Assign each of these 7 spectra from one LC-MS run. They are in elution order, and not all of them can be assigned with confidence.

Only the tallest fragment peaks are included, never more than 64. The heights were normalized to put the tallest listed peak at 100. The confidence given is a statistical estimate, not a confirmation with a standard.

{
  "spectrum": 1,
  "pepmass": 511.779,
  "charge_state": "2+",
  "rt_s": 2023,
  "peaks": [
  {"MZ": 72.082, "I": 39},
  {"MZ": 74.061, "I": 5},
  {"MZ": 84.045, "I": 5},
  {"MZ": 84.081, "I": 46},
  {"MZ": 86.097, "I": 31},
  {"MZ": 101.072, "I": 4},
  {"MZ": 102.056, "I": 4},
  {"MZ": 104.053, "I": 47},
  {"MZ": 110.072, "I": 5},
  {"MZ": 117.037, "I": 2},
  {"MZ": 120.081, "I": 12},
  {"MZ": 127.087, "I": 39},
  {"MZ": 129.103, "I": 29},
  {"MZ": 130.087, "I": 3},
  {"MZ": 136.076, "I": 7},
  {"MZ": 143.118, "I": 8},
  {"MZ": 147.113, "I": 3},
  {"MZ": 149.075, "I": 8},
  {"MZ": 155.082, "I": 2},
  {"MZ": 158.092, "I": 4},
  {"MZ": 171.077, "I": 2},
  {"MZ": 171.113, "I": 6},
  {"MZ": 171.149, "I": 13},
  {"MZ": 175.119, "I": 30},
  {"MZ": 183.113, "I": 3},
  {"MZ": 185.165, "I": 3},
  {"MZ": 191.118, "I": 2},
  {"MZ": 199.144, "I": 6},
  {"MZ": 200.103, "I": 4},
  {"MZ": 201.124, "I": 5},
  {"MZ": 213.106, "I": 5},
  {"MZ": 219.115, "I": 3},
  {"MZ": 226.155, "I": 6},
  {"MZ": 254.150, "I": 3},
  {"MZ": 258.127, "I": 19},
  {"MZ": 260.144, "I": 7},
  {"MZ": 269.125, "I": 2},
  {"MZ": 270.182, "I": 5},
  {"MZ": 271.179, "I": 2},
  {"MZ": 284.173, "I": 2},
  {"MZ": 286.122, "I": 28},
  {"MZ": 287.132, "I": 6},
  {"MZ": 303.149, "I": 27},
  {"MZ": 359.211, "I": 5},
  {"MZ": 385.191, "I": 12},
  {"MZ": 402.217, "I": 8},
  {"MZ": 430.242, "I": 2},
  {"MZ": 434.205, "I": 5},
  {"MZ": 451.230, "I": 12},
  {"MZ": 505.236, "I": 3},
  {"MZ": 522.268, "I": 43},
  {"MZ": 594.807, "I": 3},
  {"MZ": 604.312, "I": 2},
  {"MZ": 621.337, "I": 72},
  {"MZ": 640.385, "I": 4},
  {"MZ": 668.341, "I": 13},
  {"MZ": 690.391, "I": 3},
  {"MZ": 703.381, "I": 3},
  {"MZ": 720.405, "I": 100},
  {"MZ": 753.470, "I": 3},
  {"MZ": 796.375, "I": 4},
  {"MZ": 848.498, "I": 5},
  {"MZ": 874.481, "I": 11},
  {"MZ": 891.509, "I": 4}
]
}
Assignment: MK(+43.01)VVAFER
Probability: 85%
Bond coverage: 6 of 7
Identified fragments:
72.08 → imm V
84.05 → imm E-18
102.06 → imm E
104.05 → imm M
120.08 → imm F
143.12 → internal VA-28
158.09 → y1-17
171.11 → internal VA
171.15 → internal VV-28
175.12 → y1
191.12 → internal AF-28
199.14 → internal VV
219.12 → internal AF
270.18 → internal VVA
271.18 → internal K(+43.01)V
286.12 → b2-17
287.13 → y2-17
303.15 → b2
385.19 → b3-17
402.22 → b3
434.21 → y3-17
451.23 → y3
505.24 → y4-17
522.27 → y4
604.31 → y5-17
621.34 → y5
703.38 → y6-17
720.41 → y6
874.48 → y7-17
891.51 → y7

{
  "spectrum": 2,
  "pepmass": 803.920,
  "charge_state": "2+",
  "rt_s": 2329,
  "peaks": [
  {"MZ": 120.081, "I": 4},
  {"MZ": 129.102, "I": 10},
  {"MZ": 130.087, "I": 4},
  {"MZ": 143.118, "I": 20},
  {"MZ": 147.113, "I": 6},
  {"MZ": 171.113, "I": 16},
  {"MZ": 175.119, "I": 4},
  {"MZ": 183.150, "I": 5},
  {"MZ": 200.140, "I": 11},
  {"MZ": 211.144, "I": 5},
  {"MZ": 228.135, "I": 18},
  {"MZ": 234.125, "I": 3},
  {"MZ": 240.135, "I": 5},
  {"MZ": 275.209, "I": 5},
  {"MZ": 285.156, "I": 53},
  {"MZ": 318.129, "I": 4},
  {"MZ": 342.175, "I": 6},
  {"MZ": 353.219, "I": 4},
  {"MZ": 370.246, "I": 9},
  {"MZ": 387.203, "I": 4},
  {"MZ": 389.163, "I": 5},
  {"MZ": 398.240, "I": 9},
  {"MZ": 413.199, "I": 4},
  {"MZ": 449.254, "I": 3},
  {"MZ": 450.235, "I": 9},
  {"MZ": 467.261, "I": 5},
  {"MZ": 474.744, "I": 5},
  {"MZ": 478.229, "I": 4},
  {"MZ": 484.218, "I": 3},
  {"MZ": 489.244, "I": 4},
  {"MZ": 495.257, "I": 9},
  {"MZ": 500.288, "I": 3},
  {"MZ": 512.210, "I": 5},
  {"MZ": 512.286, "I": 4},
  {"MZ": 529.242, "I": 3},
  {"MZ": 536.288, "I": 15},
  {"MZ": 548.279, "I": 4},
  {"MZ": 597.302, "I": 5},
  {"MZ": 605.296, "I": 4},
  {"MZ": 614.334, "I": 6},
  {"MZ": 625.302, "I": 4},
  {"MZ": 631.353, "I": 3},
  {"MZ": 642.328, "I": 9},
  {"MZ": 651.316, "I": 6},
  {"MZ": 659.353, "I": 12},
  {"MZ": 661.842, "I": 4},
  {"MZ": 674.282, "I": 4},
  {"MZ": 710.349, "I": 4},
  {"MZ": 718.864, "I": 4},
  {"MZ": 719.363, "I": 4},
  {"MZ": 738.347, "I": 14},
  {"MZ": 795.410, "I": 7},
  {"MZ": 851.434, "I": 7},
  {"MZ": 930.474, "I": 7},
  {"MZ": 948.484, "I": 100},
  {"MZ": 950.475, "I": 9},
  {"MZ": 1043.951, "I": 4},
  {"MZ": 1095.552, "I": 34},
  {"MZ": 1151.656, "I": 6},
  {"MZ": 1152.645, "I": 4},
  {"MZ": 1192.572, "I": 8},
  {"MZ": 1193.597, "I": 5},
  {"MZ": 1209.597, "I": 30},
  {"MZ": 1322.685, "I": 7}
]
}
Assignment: no peptide assigned

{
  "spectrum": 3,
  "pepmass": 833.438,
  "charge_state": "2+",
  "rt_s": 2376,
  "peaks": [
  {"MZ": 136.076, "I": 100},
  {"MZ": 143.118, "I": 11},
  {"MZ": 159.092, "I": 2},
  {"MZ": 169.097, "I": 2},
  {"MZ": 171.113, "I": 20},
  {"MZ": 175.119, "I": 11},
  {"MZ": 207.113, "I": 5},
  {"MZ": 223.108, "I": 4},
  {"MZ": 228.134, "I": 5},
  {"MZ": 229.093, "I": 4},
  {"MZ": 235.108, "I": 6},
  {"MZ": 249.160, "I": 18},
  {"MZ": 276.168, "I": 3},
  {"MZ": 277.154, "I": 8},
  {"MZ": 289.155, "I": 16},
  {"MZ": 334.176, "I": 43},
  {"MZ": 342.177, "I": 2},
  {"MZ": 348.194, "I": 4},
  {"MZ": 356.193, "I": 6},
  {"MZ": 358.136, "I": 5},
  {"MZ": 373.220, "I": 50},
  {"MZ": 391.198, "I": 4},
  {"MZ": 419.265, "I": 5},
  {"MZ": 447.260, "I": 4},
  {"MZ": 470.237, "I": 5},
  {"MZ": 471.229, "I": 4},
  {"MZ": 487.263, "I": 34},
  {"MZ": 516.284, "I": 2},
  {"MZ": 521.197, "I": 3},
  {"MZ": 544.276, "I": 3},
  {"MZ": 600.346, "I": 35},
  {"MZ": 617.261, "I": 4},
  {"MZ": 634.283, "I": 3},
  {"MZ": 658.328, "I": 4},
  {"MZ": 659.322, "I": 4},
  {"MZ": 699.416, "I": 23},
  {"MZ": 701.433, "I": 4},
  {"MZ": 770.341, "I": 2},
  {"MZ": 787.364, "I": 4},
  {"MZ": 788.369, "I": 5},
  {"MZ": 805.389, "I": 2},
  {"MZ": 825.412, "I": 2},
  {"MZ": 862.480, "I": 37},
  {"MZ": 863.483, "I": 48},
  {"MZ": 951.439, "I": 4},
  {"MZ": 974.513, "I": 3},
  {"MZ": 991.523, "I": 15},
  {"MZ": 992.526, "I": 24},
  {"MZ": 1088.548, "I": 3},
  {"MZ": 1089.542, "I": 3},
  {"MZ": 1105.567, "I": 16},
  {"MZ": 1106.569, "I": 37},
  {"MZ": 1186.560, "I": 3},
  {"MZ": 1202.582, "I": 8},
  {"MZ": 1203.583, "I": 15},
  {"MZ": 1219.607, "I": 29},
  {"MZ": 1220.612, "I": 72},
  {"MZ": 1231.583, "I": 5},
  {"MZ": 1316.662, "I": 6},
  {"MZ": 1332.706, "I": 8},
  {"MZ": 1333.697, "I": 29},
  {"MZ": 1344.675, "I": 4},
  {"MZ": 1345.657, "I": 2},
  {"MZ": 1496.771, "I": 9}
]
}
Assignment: VAYID(+57.02)NAYVLNPTR
Probability: 35%
Lower-ranked matches: VAYIND(+57.02)AYVLNPTR 20%
Two adjacent residues could be the other way round.
Identified fragments, taking the likeliest candidate:
136.08 → imm Y
143.12 → a2
171.11 → b2
175.12 → y1
207.11 → internal AY-28
228.13 → internal LN
235.11 → internal AY
249.16 → internal YI-28
276.17 → y2
277.15 → internal YI
334.18 → b3
348.19 → internal AYI
356.19 → y3-17
358.14 → internal D(+57.02)NA
373.22 → y3
419.27 → a4
447.26 → b4
470.24 → y4-17
487.26 → y4
521.20 → internal D(+57.02)NAY
600.35 → y5
699.42 → y6
787.36 → b7-17
862.48 → y7
1202.58 → y10-17
1219.61 → y10

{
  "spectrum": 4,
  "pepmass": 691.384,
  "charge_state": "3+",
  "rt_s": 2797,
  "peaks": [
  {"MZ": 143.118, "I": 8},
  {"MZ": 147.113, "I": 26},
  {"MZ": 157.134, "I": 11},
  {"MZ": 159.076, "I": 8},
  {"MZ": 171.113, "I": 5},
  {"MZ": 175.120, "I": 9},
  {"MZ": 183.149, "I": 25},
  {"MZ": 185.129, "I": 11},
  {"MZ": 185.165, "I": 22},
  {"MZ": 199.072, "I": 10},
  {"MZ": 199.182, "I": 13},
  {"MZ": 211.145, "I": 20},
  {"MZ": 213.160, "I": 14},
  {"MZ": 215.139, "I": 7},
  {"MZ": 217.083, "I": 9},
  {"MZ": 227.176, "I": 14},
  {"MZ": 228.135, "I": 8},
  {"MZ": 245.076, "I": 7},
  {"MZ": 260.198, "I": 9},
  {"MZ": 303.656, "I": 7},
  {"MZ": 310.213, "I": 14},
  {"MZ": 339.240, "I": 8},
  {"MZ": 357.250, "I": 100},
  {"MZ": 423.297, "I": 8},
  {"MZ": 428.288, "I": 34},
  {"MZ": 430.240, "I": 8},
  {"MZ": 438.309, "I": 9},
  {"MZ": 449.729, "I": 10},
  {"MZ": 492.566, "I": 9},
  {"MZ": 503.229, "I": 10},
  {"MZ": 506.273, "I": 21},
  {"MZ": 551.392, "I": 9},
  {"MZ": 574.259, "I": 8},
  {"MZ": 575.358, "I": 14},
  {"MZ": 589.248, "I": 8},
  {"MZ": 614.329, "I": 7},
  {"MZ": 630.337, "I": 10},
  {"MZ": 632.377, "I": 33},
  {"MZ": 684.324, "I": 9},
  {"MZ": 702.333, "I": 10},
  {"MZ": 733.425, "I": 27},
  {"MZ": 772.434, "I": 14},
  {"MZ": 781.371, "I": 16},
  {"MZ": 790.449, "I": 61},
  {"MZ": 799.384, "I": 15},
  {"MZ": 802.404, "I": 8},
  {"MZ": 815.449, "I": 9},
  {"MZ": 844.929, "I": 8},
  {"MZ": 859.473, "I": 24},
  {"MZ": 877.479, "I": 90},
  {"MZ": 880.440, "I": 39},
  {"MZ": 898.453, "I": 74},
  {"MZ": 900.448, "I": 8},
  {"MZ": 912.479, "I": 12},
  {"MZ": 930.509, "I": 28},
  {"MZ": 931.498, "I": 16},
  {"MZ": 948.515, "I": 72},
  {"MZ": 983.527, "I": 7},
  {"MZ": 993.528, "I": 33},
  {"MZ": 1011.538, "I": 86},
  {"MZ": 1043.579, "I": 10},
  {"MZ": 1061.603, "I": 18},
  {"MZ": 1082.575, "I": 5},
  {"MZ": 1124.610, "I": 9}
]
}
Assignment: unassigned

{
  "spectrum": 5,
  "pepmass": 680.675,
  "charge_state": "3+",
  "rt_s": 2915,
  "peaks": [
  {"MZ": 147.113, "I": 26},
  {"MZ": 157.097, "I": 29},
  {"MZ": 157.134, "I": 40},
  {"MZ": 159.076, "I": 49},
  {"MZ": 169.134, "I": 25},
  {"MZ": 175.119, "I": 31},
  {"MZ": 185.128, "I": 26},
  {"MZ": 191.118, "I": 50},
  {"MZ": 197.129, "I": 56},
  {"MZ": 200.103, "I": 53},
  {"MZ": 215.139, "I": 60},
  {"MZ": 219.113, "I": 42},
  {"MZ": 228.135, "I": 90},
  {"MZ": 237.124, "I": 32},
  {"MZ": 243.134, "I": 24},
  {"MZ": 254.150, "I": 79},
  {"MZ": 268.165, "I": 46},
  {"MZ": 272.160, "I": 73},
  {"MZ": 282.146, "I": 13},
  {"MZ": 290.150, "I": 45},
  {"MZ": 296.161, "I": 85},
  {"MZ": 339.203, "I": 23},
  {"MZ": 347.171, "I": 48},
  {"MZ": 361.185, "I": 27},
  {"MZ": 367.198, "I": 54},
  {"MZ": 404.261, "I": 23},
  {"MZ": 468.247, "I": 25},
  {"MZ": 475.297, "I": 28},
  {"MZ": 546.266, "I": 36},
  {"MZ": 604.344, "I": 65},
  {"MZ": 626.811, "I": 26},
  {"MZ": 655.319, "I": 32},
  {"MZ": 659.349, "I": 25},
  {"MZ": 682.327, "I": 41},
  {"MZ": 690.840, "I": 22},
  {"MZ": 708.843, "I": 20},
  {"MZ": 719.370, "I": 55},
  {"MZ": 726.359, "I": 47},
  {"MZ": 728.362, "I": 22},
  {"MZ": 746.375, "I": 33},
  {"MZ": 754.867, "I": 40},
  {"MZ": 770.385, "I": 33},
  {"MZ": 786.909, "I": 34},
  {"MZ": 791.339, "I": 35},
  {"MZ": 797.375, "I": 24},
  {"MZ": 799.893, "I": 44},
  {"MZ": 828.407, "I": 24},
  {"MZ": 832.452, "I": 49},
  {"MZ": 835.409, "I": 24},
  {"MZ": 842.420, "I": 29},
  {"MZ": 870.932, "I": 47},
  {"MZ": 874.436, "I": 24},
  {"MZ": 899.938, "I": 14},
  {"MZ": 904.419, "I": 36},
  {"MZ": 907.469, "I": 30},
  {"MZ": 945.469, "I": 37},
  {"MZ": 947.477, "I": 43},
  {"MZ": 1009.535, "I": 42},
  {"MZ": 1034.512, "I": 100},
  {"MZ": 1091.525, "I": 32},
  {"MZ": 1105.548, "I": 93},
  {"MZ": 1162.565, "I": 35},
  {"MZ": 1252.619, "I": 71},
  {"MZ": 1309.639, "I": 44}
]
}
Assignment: E(+57.02)LAAFAQFASDLDEATRK
Probability: 50%
Lower-ranked matches: (+57.02)-ELAAFAQFASDLDEATRK 20%
The peaks do not settle the modification site.
Identified fragments, taking the likeliest candidate:
147.11 → y1
159.08 → a1
272.16 → a2
282.15 → b2-18
290.15 → internal AAF
347.17 → internal FAQ
361.19 → internal AAFA
404.26 → y3
475.30 → y4
604.34 → y5
626.81 → y11^2+
682.33 → y12-17^2+
690.84 → y12^2+
719.37 → y6
726.36 → y13^2+
770.39 → b7-18
799.89 → y14^2+
832.45 → y7
835.41 → y15^2+
870.93 → y16^2+
947.48 → y8
1034.51 → y9
1105.55 → y10
1252.62 → y11

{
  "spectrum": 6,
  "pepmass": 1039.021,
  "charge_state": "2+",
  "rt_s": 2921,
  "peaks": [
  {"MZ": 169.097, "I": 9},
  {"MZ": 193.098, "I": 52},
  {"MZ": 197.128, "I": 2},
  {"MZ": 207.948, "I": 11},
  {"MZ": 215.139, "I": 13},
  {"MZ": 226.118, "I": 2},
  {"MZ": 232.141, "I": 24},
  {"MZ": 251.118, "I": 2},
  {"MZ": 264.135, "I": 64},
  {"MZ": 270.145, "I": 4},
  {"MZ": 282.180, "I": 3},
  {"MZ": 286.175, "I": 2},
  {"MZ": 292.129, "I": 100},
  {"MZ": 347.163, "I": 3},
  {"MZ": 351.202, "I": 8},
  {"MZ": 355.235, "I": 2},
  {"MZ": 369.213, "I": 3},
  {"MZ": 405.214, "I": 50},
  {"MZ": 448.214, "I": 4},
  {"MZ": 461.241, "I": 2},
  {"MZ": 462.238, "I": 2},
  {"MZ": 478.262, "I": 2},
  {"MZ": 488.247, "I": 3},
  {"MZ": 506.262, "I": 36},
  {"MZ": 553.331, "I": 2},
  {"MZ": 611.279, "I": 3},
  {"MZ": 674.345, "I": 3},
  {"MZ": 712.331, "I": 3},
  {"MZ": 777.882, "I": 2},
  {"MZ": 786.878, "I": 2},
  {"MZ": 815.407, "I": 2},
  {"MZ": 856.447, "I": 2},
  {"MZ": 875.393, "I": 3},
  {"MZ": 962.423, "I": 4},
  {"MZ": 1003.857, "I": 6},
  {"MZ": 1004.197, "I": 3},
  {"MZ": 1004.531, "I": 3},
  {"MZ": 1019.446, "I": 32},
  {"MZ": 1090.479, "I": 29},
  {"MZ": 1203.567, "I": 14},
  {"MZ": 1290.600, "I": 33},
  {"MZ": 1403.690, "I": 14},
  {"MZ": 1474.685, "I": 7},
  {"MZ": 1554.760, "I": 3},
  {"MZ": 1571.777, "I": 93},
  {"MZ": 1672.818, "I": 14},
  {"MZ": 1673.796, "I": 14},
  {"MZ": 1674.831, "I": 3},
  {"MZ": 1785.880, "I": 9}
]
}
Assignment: (+57.02)-YALTPALSLAGSYTYTDGR
Probability: 75%
Identified fragments:
169.10 → internal PA
193.10 → a1
197.13 → internal LT-18
215.14 → internal LT
232.14 → y2
264.14 → a2
270.15 → internal TPA
282.18 → internal PAL
286.18 → internal ALT
292.13 → b2
347.16 → y3
369.21 → internal PALS
405.21 → b3
448.21 → y4
488.25 → b4-18
506.26 → b4
553.33 → internal PALSLA
611.28 → y5
674.35 → b6
712.33 → y6
777.88 → y15-17^2+
856.45 → b8-18
875.39 → y7
962.42 → y8
1019.45 → y9
1090.48 → y10
1203.57 → y11
1290.60 → y12
1403.69 → y13
1554.76 → y15-17
1571.78 → y15
1672.82 → y16

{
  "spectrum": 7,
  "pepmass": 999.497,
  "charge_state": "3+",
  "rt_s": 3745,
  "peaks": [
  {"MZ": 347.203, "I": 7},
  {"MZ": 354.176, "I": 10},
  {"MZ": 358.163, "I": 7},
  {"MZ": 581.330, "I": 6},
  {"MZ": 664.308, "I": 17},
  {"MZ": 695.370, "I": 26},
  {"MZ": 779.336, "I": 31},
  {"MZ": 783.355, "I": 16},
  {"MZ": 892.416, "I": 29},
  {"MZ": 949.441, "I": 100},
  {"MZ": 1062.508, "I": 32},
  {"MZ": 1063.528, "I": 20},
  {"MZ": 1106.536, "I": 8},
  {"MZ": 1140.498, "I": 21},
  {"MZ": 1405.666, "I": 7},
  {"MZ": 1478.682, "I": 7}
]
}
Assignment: IDLPAANPENAIEEIEDVIGIDAMDATR picked at isotope +1
Probability: 90%
Bond coverage: 10 of 27
Identified fragments:
347.20 → y3
354.18 → internal PAAN
358.16 → internal IED
581.33 → b6
664.31 → y6
695.37 → b7
779.34 → y7
892.42 → y8
949.44 → y9
1062.51 → y10
1106.54 → b11
1405.67 → y13

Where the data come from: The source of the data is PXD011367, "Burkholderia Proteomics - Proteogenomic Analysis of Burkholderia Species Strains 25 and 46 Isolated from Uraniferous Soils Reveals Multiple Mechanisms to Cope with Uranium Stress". Organism: Burkholderia sp. H5.7(2011). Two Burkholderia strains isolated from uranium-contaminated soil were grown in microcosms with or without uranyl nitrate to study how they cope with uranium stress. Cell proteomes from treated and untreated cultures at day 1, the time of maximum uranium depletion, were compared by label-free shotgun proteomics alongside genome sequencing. Recorded for this sample: strain: SRS-46; genome: SAMN08567954; material: cells; treatment: untreated (no uranium); dose: 0 µM uranium; time: 1 day; medium: 4 M medium with 0.04% yeast extract. The protease here was trypsin. These spectra were measured on Q Exactive.